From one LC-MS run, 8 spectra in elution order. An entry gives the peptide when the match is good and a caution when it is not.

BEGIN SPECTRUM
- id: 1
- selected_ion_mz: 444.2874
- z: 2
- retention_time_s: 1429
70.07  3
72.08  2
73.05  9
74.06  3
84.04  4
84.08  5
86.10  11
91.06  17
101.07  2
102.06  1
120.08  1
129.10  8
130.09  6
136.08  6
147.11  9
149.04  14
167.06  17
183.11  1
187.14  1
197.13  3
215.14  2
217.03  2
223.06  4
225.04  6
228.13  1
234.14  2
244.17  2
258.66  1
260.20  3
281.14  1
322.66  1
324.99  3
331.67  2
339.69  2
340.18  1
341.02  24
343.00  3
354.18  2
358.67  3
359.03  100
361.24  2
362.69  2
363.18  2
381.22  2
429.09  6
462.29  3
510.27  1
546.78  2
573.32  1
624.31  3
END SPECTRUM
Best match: none found
Observed mass: 886.560 Da

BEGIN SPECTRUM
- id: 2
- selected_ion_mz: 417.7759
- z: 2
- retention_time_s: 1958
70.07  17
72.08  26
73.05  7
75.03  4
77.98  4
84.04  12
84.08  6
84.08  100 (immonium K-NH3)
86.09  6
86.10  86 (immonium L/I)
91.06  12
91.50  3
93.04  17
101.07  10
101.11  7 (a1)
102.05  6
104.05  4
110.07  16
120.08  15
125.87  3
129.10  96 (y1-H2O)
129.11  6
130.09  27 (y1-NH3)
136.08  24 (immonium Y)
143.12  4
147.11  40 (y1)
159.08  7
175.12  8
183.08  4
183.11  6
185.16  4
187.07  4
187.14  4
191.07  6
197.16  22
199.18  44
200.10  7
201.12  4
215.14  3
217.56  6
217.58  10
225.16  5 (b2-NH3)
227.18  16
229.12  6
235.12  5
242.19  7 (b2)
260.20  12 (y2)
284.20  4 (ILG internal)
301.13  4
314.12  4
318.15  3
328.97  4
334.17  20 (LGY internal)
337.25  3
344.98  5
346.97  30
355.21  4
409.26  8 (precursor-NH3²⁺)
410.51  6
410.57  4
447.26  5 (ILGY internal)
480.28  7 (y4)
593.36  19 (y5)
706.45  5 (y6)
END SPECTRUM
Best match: KILGYIK [0.80]
Observed mass: 833.537 Da

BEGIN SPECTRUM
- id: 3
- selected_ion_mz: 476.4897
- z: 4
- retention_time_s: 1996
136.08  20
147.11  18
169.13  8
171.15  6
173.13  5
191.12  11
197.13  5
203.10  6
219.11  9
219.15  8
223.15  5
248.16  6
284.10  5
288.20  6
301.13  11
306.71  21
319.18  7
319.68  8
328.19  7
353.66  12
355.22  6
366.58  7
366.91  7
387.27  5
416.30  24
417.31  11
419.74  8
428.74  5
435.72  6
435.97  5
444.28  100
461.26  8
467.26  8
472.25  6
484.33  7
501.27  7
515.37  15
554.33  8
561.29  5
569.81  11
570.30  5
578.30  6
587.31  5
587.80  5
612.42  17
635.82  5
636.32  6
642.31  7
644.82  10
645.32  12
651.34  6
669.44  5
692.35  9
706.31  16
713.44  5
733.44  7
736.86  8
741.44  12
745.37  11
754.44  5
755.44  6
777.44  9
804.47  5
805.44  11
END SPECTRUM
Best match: unassigned
Observed mass: 1901.930 Da

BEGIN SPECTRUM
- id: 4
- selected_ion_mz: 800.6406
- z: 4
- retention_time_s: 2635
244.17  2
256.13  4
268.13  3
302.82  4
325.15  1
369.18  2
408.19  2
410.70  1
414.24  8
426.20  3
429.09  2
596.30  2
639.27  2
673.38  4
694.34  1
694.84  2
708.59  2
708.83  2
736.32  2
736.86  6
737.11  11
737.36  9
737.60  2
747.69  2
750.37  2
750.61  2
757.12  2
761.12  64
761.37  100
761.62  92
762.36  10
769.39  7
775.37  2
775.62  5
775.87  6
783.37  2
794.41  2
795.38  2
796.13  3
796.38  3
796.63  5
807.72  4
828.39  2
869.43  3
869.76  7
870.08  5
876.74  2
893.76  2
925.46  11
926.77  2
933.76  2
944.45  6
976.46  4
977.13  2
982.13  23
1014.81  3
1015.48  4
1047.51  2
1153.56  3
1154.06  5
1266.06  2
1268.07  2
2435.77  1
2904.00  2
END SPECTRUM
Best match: no reliable match
Observed mass: 3198.533 Da

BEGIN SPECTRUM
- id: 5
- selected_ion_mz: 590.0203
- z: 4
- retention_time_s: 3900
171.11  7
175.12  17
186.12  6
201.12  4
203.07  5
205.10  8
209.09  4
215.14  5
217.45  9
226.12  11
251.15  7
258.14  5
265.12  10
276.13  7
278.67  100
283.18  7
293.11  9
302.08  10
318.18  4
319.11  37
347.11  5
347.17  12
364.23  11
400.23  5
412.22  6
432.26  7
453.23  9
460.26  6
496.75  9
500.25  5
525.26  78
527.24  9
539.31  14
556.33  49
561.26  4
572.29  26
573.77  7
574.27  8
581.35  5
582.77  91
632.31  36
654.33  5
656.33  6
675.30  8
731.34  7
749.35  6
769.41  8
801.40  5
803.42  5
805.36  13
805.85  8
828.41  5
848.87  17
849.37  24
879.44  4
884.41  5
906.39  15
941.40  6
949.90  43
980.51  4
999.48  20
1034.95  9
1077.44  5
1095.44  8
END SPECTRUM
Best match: none found
Observed mass: 2356.052 Da

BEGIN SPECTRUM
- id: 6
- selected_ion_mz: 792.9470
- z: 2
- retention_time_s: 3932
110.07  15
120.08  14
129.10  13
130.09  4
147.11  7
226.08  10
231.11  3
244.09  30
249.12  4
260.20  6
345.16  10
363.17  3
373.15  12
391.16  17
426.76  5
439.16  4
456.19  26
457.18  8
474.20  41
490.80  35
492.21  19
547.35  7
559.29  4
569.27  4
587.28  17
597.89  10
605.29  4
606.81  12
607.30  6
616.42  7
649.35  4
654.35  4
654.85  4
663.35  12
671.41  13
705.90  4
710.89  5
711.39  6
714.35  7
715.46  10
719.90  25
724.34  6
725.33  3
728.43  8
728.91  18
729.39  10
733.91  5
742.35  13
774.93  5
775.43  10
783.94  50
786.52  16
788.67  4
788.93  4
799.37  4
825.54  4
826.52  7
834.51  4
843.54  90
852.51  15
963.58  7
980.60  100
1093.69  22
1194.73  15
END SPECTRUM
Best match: unassigned
Observed mass: 1583.879 Da

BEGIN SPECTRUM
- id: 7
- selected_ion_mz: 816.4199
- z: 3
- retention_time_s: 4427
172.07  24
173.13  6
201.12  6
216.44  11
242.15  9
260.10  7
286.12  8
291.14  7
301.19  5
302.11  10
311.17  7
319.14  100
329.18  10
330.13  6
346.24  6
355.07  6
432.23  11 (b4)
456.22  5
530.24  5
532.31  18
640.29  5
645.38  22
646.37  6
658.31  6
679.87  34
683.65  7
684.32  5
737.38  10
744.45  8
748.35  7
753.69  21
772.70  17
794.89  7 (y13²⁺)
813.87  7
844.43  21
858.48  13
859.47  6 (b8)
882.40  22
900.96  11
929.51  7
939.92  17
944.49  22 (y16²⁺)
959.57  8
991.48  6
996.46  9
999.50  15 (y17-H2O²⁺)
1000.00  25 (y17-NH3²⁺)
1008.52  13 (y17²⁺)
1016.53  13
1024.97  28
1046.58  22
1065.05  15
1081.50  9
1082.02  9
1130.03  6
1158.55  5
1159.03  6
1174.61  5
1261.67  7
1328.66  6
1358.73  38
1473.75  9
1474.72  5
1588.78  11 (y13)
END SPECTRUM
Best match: FLGNQVLSYGQNLSFSFRVDR [0.60]
Observed mass: 2446.238 Da

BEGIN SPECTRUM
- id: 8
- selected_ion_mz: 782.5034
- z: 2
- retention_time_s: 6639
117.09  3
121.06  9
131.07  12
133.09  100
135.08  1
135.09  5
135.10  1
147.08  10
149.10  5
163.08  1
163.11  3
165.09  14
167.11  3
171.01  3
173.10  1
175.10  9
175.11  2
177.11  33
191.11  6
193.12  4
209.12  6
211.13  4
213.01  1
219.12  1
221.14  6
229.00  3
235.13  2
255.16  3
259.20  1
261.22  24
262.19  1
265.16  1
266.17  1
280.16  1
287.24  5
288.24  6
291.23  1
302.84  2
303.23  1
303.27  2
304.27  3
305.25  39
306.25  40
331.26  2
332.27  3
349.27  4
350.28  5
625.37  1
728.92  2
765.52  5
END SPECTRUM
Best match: no peptide assigned
Observed mass: 1562.992 Da

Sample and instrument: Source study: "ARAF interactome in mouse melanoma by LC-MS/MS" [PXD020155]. Sample from Mus musculus. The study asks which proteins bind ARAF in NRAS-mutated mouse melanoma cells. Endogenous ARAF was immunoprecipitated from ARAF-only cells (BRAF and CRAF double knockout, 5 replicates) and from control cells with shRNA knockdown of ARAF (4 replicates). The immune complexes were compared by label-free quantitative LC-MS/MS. The sample: strain: NRAS-mutated mouse melanoma cells; material: cultured melanoma cells; medium: HAM F-12 with 10% fetal bovine serum; extract: anti-ARAF immunoprecipitation, on-bead tryptic digest. Cleaved with trypsin. Setup: Q Exactive HF-X, HCD.